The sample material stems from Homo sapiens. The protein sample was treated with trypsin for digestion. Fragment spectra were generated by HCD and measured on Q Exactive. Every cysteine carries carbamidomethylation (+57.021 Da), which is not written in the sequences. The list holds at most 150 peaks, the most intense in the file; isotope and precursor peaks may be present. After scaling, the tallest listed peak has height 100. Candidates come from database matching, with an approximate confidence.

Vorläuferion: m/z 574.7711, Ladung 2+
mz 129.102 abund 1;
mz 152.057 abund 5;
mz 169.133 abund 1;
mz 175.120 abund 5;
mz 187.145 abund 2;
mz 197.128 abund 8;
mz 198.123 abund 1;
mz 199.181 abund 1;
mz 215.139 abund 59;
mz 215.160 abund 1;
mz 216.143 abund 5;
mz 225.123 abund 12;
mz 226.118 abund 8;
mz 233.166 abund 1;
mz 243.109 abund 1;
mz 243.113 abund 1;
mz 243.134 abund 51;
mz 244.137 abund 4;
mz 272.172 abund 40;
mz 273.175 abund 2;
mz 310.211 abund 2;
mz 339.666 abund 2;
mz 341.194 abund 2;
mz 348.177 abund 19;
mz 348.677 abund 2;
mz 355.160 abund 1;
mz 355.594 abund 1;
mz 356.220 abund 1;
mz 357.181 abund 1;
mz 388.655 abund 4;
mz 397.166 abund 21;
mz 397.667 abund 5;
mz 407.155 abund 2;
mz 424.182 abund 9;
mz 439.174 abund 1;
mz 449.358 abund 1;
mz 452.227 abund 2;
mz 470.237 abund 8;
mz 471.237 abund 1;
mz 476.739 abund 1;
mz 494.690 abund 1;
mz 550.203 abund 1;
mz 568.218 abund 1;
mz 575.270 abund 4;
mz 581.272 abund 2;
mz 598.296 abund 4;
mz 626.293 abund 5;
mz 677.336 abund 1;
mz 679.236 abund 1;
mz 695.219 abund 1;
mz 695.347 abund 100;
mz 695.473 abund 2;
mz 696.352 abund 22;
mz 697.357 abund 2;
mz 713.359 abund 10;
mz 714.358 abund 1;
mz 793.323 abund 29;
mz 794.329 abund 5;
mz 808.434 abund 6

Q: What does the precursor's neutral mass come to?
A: It comes to 1147.528 Da, via (m/z − 1.00728) × 2.

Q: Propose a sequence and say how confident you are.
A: ELIPQES(+79.97)PR 0.99

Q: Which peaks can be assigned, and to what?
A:
| m/z | ion |
|---|---|
| 175.120 | y1 |
| 198.123 | internal PQ-CO |
| 215.139 | a2 |
| 216.143 | a2 isotope |
| 225.123 | b2-H2O |
| 226.118 | internal PQ |
| 243.134 | b2 |
| 244.137 | b2 isotope |
| 272.172 | y2 |
| 273.175 | y2 isotope |
| 341.194 | y3-H3PO4 |
| 348.177 | y6-H3PO4 2+ |
| 348.677 | y6-H3PO4 2+ isotope |
| 355.160 | internal PQE |
| 356.220 | b3 |
| 388.655 | y6-NH3 2+ |
| 397.166 | y6 2+ |
| 397.667 | y6 2+ isotope |
| 439.174 | y3 |
| 470.237 | y4-H3PO4 |
| 471.237 | y4-H3PO4 isotope |
| 550.203 | y4-H2O |
| 568.218 | y4 |
| 598.296 | y5-H3PO4 |
| 679.236 | y5-NH3 |
| 695.347 | y6-H3PO4 |
| 696.352 | y6-H3PO4 isotope |
| 697.357 | y6-H3PO4 2nd isotope |
| 793.323 | y6 |
| 794.329 | y6 isotope |
| 808.434 | y7-H3PO4 |

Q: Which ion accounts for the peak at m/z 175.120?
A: That's y1 at m/z 175.120, in other words the last residue (R), charge 1+.

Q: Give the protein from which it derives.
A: Splicing factor ESS-2 homolog (ESS2, Q96DF8), residues 286 to 294.